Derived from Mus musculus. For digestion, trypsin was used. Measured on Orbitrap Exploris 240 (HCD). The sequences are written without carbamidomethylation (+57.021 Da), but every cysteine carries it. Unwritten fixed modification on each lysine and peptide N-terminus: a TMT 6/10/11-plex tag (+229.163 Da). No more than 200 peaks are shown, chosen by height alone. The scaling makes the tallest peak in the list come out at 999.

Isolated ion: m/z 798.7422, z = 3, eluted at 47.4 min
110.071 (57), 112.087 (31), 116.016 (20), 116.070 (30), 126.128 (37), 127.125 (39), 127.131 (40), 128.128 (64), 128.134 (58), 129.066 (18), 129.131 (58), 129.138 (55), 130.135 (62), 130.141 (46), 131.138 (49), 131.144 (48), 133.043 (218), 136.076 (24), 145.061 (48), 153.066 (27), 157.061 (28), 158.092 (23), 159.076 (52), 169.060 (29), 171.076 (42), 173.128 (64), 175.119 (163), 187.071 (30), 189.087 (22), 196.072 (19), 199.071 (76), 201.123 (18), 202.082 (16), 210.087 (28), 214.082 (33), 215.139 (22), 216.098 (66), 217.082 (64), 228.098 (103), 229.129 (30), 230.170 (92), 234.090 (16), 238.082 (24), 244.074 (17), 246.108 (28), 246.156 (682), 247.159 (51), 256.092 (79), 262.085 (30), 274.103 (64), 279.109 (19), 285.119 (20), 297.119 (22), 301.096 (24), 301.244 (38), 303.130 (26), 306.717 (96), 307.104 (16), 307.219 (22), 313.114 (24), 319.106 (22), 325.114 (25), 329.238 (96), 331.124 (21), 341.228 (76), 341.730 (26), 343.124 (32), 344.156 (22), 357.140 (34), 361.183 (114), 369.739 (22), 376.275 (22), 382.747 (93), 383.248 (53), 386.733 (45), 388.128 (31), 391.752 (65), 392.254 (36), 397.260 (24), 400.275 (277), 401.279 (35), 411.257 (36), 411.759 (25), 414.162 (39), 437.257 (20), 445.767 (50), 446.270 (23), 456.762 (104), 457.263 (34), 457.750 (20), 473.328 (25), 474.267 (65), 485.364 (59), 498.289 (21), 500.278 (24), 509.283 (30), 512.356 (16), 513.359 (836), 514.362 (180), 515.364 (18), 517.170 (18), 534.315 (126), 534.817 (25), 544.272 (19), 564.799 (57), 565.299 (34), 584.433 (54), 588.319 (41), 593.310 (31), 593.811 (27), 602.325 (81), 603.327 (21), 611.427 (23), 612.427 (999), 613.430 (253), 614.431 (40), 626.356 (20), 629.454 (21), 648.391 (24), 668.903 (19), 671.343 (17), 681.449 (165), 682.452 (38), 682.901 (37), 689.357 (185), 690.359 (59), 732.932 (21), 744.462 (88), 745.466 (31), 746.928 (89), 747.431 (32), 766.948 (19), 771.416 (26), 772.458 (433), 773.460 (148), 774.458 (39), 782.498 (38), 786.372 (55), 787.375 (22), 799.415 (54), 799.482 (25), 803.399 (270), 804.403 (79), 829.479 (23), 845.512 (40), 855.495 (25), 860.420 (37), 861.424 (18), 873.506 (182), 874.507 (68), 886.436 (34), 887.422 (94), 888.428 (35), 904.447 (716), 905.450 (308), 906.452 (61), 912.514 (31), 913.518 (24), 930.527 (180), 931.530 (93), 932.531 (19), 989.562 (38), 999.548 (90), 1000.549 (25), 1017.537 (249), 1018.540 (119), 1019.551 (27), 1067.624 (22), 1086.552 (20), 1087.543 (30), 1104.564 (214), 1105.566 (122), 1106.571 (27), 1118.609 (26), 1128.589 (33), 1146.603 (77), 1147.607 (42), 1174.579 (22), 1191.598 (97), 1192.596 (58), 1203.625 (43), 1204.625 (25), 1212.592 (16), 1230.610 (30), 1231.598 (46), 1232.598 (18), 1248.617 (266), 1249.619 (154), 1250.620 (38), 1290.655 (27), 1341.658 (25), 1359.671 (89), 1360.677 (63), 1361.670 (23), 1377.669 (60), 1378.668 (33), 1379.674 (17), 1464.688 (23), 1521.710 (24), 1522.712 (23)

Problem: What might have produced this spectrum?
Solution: VALVCTGSEGSSITNSQLDAR
Est. probability: 99%

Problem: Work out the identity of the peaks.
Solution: imm. R-NH3 at 112.087; reporter at 126.128; reporter at 127.125; reporter at 127.131; reporter at 128.128; reporter at 128.134; reporter at 129.131; reporter at 129.138; reporter at 130.135; reporter at 130.141; reporter at 131.138; reporter at 131.144; imm. C(cam) at 133.043; int GS at 145.061; y1-NH3 at 158.092; int TG at 159.076; int EG-H2O at 169.060; int SI-CO at 173.128; y1 at 175.119; int EG at 187.071; int SE-CO at 189.087; int SE-H2O at 199.071; int SI at 201.123; int NS at 202.082; int IT at 215.139; int TN at 216.098; int SE at 217.082; int TGS-H2O at 228.098; y2-NH3 at 229.129; intact tag at 230.170; int CT-CO at 234.090; int CT-H2O at 244.074; int TGS at 246.108; y2 at 246.156; y2 iso1 at 247.159; int GSE-H2O at 256.092; int CT at 262.085; int GSE at 274.103; int TNS-H2O at 285.119; int CTG-H2O at 301.096; a1 at 301.244; int TNS at 303.130; int CTG at 319.106; b1 at 329.238; int GSEG at 331.124; y3-NH3 at 344.156; y3 at 361.183; b2 at 400.275; b2 iso1 at 401.279; y4 at 474.267; a3 at 485.364; b3 at 513.359; b3 iso1 at 514.362; b3 iso2 at 515.364; y10-NH3++ at 544.272; a4 at 584.433; y5 at 602.325; y5 iso1 at 603.327; b4 at 612.427; b4 iso1 at 613.430; b4 iso2 at 614.431; y6-H2O at 671.343; y6 at 689.357; y6 iso1 at 690.359; a5 at 744.462; a5 iso1 at 745.466; b5 at 772.458; b5 iso1 at 773.460; b5 iso2 at 774.458; y7-NH3 at 786.372; y7-NH3 iso1 at 787.375; y7 at 803.399; y7 iso1 at 804.403; a6 at 845.512; b6-H2O at 855.495; b6 at 873.506; b6 iso1 at 874.507; y8-H2O at 886.436; y8-NH3 at 887.422; y8-NH3 iso1 at 888.428; y8 at 904.447; y8 iso1 at 905.450; y8 iso2 at 906.452; b7-H2O at 912.514; b7-H2O iso1 at 913.518; b7 at 930.527; b7 iso1 at 931.530; b7 iso2 at 932.531; b8-H2O at 999.548; b8-H2O iso1 at 1000.549; y9 at 1017.537; y9 iso1 at 1018.540; y9 iso2 at 1019.551; y10-H2O at 1086.552; y10-NH3 at 1087.543; y10 at 1104.564; y10 iso1 at 1105.566; y10 iso2 at 1106.571; a9 at 1118.609; b9-H2O at 1128.589; b9 at 1146.603; b9 iso1 at 1147.607; y11-NH3 at 1174.579; y11 at 1191.598; y11 iso1 at 1192.596; b10 at 1203.625; b10 iso1 at 1204.625; y12-H2O at 1230.610; y12-NH3 at 1231.598; y12-NH3 iso1 at 1232.598; y12 at 1248.617; y12 iso1 at 1249.619; y12 iso2 at 1250.620; b11 at 1290.655; b12-H2O at 1359.671; b12-H2O iso1 at 1360.677; b12-H2O iso2 at 1361.670; y14 at 1464.688; y15 at 1521.710; y15 iso1 at 1522.712

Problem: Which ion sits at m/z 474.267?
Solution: The peak at m/z 474.267 belongs to y4, i.e. the last 4 residues (LDAR), charge 1+.

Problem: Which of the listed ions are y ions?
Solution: y1, y2, y3, y4, y5, y6, y7, y8, y9, y10, y11, y12, y14 and y15.

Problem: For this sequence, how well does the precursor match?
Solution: Since the calculated m/z is 798.7426, the error works out to -0.5 ppm.